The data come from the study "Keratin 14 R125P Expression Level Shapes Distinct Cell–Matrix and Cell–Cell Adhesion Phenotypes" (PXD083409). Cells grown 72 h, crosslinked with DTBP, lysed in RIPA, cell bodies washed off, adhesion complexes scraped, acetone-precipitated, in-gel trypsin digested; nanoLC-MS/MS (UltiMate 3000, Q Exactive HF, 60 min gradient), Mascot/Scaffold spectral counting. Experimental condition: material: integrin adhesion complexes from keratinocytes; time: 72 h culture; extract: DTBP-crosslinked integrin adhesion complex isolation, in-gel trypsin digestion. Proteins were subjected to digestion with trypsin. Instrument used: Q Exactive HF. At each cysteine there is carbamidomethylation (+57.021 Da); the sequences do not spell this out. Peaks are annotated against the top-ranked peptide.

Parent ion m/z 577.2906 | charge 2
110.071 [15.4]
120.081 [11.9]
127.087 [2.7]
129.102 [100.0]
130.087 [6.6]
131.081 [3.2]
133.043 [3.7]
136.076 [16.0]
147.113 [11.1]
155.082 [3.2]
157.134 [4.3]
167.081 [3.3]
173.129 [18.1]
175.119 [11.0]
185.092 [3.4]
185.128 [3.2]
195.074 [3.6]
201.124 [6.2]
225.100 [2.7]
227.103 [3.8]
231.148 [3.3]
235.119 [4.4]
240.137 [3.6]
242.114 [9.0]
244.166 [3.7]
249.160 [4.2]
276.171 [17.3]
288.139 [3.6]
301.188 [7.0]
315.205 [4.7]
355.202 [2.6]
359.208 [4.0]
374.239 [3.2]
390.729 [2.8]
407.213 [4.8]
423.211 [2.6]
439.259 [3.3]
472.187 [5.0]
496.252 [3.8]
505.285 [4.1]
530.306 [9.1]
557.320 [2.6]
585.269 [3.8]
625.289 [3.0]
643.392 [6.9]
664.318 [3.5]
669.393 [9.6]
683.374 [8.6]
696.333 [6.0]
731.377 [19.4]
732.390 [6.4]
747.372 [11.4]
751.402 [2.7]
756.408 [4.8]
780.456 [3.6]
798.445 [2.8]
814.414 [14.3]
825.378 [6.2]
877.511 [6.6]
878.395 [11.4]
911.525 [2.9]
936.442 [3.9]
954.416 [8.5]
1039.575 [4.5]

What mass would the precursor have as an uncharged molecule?
1152.567 Da, from (m/z − 1.00728) × 2.

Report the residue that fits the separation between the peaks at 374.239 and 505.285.
The peaks are 131.046 apart, matching methionine (M) with residue mass 131.040.

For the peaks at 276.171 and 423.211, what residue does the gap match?
The residue mass of methionine (M) with oxidation is 147.035, which matches the gap of 147.040.

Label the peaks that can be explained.
147.113 [y1+ +K], 374.239 [y3+ +NI], 505.285 [y4+ +M], 731.377 [y6+ +PE], 276.171 [b2+ +FK], 423.211 [b3+ +M[+15.9949]], 129.102 [y1-H2O+], 130.087 [y1-NH3+], 814.414 [y7-CH4SO+], 359.208 [b3-CH4SO+], 120.081 [immonium F]

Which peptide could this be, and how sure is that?
FKM[+15.9949]PEMNIK
Estimated confidence: 0.90
Could also be: FKMPEM[+15.9949]NIK, 0.05

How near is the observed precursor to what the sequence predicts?
Theoretical m/z 577.2908; mass error -0.4 ppm.

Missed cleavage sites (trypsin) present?
The missed-cleavage count is 1, with no cut after K2.

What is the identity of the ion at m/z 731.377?
That peak, m/z 731.377, is y6+: the last 6 residues (PEMNIK), charge 1+.

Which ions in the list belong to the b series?
b2 and b3.